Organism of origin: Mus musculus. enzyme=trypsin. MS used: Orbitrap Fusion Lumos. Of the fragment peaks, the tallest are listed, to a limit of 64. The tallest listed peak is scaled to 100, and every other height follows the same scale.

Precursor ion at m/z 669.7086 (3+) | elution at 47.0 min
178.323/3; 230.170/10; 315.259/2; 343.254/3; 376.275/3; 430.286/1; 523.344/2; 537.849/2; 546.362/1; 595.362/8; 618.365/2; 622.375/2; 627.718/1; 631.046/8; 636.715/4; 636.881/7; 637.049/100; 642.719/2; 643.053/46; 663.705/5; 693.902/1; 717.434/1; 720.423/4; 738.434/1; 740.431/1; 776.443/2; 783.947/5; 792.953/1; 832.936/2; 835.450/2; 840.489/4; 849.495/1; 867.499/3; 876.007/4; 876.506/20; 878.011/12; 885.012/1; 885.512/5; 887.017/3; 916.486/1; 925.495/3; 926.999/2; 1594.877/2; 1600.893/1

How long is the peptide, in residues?
It contains 11 residues.

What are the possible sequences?
- [+229.1629]-LSSTVK[+229.1629]DT[+79.9663]NFK[+229.1629] (almost certain)

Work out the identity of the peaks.
230.170  tag ion
315.259  a1
343.254  b1
376.275  y1
430.286  b2
523.344  y2
537.849  b6(2+)
595.362  b7(2+)
618.365  b4
636.881  b8-H3PO4(2+)
637.049  precursor-H3PO4(3+)
663.705  precursor-H2O(3+)
693.902  b9-H3PO4(2+)
717.434  b5
720.423  y4-H3PO4
740.431  y9-H3PO4(2+)
783.947  y10-H3PO4(2+)
832.936  y10(2+)
835.450  y5-H3PO4

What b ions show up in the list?
b1, b2, b4, b5, b6 and b7.

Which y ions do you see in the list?
y1, y2 and y10.